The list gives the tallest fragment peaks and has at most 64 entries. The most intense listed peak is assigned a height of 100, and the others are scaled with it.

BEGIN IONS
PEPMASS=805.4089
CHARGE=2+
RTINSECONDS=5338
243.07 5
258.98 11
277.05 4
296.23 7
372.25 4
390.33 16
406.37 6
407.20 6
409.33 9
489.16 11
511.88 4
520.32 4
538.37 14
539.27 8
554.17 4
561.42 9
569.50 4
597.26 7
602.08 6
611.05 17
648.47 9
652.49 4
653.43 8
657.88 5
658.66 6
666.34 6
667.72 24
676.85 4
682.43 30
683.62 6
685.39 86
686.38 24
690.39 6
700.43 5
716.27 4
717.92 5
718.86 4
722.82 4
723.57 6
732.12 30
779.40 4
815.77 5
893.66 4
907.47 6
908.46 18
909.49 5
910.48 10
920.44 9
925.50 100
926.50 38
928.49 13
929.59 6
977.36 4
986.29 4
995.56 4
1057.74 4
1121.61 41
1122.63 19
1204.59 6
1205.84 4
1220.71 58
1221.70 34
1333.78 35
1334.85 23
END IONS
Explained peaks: 277.05: y(2) +EE, 390.33: y(3) +L, 489.16: y(4) +V, 685.39: y(6) +PV, 928.49: y(8) +DQ, 1204.59: y(10) +YL, 406.37: b(4), 682.43: b(6) +YL, 925.50: b(8) +DQ, 1121.61: b(10) +PV, 561.42: b(10) 2+, 1220.71: b(11) +V, 611.05: b(11) 2+, 1333.78: b(12) +L, 667.72: b(12) 2+, 732.12: b(13) 2+ +E, 372.25: y(3)-H2O, 910.48: y(8)-H2O, 779.40: b(7)-H2O, 907.47: b(8)-H2O, 908.46: b(8)-NH3, 683.62: b(6) isotope, 686.38: y(6) isotope, 909.49: b(8)-NH3 isotope, 926.50: b(8) isotope, 929.59: y(8) isotope, 1122.63: b(10) isotope, 1221.70: b(11) isotope, 1334.85: b(12) isotope
Match: GGYKYLDQPVVLEE - 99%
PTMs: none
Calculated mass: 1608.8035 Da
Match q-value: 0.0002
Measured neutral mass: 1608.803 Da
Order taken from the database: G1-K4, Y5-L6, D7-Q8, P9-V10

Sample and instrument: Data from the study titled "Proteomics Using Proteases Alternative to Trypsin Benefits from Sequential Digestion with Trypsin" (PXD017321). Sample origin: Schizosaccharomyces pombe OY26. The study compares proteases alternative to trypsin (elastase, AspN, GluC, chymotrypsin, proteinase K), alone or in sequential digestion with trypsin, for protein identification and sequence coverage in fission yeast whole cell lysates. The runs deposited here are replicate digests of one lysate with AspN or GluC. Sample details: strain: oy26; material: whole cell lysate; extract: in-gel digest with GluC. Protease used: Glu-C. Fragmentation by CID; spectra measured on LTQ Orbitrap Elite. The fragment scans are low resolution (about ±0.5 m/z).